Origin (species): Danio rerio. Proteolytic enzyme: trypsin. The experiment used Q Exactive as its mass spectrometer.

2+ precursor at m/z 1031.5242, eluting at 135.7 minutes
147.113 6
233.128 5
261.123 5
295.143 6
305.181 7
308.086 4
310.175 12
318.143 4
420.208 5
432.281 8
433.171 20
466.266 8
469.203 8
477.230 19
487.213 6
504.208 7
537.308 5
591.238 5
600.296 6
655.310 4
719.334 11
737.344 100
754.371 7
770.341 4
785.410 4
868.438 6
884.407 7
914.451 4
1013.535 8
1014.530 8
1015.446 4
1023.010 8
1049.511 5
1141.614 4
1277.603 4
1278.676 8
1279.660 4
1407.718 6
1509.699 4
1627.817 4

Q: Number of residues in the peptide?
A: Length: 18 residues.

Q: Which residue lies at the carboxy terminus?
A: It is lysine (K).

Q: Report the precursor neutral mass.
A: From (m/z − 1.00728) × 2 we get 2061.034 Da.

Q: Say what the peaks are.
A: 147.113 = y1, 310.175 = y2, 466.266 = y4, 537.308 = y5, 785.410 = y7, 914.451 = y8, 1013.535 = y9, 1141.614 = y10, 1278.676 = y11, 1407.718 = y12, 655.310 = b6, 1049.511 = b9, 1277.603 = b11, 754.371 = b13-H2O++, 868.438 = b16-NH3++, 1023.010 = parent-NH3++, 477.230 = int VETF, 1014.530 = y9 13C

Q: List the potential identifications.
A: AQQNNVEHKVETFAGVYK
Est. probability: 0.99
Other possibilities: none

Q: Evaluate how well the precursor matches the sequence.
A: Using the theoretical m/z of 1031.5213, one obtains an error of +2.9 ppm.

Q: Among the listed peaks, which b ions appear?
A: b6, b9 and b11.

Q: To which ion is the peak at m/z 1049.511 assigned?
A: The ion b9 gives the peak at m/z 1049.511; it corresponds to the first 9 residues (AQQNNVEHK), charge 1+.